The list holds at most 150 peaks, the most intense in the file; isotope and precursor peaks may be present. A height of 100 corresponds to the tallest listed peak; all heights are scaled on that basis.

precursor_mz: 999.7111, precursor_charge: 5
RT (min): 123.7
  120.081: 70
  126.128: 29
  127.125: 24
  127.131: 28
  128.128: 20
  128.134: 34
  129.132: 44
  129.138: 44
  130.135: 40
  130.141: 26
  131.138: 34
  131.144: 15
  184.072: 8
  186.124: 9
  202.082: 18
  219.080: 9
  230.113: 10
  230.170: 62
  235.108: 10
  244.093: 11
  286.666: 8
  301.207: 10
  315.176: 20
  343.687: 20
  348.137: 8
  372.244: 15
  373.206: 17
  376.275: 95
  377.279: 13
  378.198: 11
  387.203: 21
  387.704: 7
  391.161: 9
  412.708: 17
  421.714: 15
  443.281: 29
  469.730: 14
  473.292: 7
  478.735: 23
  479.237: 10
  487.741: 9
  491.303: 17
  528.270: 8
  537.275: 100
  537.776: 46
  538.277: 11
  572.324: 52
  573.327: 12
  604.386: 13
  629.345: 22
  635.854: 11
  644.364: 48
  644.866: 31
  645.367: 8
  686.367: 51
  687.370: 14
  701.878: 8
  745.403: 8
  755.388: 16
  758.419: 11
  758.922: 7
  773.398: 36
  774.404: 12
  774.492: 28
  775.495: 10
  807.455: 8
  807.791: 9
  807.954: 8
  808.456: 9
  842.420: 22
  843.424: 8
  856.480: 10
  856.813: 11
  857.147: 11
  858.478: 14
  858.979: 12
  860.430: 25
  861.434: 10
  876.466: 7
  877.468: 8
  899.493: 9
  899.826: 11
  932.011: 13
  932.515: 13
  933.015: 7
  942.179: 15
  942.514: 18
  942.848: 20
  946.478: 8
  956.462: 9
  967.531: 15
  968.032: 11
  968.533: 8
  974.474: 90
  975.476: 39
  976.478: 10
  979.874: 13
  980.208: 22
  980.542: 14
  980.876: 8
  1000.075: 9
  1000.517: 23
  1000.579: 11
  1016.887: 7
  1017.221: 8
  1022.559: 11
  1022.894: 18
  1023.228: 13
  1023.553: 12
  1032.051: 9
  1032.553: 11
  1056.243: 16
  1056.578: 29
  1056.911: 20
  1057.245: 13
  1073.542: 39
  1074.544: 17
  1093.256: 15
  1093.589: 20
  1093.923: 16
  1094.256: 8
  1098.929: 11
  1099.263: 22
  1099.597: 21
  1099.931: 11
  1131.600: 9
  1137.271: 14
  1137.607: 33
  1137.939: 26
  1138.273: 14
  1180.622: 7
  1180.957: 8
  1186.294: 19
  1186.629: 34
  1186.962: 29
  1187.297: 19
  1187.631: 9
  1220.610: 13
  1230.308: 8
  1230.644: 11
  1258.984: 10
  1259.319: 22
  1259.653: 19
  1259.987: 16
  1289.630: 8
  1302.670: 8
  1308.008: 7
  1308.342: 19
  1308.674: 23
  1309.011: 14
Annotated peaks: y1 376.28, y2 491.30, y3 604.39, y5 774.49, y9^2 644.36, y10^2 701.88, y11^2 758.42, y13^2 858.48, y14^2 932.01, y15^2 967.53, y16^2 1032.05, y17^3 807.46, y18^3 856.48, y19^3 899.49, y20^3 942.18, y21^3 979.87, y22^3 1022.56, y23^3 1056.24, y24^3 1098.93, y25^3 1137.27, y26^3 1186.29, y28^3 1258.98, y29^3 1308.01, b1 301.21, b2 372.24, b3 443.28, b4 572.32, b5 629.35, b6 686.37, b7 773.40, b8 860.43, b9 974.47, b10 1073.54, b11 1220.61, y2-H2O 473.29, y9-NH3^2 635.85, b7-H2O 755.39, b8-H2O 842.42, b9-H2O 956.46, b12-H2O 1289.63, a7 745.40, a9 946.48, internal SN-H2O 184.07, internal SN 202.08, internal SM 219.08, internal QT 230.11, internal FS 235.11, internal DQ 244.09, internal FDQ 391.16, imm. F 120.08, tag ion 230.17, reporter 126.13, reporter 127.13, reporter 127.13, reporter 128.13, reporter 128.13, reporter 129.13, reporter 129.14, reporter 130.14, reporter 130.14, reporter 131.14, reporter 131.14, y1+i 377.28, b4+i 573.33, y9^2+i 644.87, y9^2+2i 645.37, b6+i 687.37, y11^2+i 758.92, b7+i 774.40, y5+i 775.50, y17^3+i 807.79, b8-H2O+i 843.42, y18^3+i 856.81, y18^3+2i 857.15, y13^2+i 858.98, b8+i 861.43, y19^3+i 899.83, y14^2+i 932.52, y14^2+2i 933.02, y20^3+i 942.51, y20^3+2i 942.85, y15^2+i 968.03, y15^2+2i 968.53, b9+i 975.48, b9+2i 976.48, y21^3+i 980.21, y21^3+2i 980.54, y21^3+3i 980.88, y22^3+i 1022.89, y22^3+2i 1023.23, y16^2+i 1032.55, y23^3+i 1056.58, y23^3+2i 1056.91, y23^3+3i 1057.25, b10+i 1074.54, y24^3+i 1099.26, y24^3+2i 1099.60, y24^3+3i 1099.93, y25^3+i 1137.61, y25^3+2i 1137.94, y25^3+3i 1138.27, y26^3+i 1186.63, y26^3+2i 1186.96, y26^3+3i 1187.30, y28^3+i 1259.32, y28^3+2i 1259.65, y28^3+3i 1259.99, y29^3+i 1308.34, y29^3+2i 1308.67, y29^3+3i 1309.01
First choice: [TMT6plex]-AAAEGGSSNVFSMFDQTQIQEFK[TMT6plex]EAFTVIDQNRDGIIDK[TMT6plex] (0.99)
Elemental formula: C211[13C]12H348N53[15N]3O71S; Precursor mass error: -3.7 ppm; Explained intensity: 79%; Cleavages seen: 32 of 38; Taxon: Equus caballus; Residues whose order the peaks leave open: S12-M13, T27-V28, Q31-D34, G35-I36

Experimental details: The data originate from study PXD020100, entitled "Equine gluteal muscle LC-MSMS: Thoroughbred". Sample from Equus caballus. Sample details: strain: Thoroughbred; material: gluteus medius muscle; mixed groups: 5 RER-susceptible and 5 control horses in one TMT11 multiplex. Digestion: trypsin. Tandem mass spectra were obtained on Q Exactive HF.